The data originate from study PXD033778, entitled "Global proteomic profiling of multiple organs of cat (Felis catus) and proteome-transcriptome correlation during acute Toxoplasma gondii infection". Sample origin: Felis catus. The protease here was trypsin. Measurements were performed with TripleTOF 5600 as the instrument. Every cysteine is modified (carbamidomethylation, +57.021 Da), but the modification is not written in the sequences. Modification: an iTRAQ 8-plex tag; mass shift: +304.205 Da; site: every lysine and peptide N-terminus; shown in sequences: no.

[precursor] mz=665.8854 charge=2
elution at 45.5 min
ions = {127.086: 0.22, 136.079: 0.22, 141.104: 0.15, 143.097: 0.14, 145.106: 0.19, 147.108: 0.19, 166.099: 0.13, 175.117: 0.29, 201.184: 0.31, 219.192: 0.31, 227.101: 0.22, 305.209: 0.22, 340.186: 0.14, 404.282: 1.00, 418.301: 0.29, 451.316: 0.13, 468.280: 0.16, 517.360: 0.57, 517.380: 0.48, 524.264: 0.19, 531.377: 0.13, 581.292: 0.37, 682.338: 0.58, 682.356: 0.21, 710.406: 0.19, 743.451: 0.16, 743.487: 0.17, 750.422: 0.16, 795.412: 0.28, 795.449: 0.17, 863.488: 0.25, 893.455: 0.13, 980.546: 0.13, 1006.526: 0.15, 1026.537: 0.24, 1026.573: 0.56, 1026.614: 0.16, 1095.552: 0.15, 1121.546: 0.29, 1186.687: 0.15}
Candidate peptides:
- YLELLGYR, 90%
Mods: only the fixed ones
Chemical formula: C56[13C]7H99N14[15N]O16
Monoisotopic mass: 1329.7599 Da
Mass error: -2.8 ppm
Share of listed intensity explained: 12%
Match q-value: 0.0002
Species: Felis catus
Measured neutral mass: 1329.756 Da
Residues the ladder does not order: L4-Y7
What each peak is: y(1) = 175.117 | y(6) = 750.422 | y(7) = 863.488 | b(1) = 468.280 | b(3) = 710.406 | immonium Y = 136.079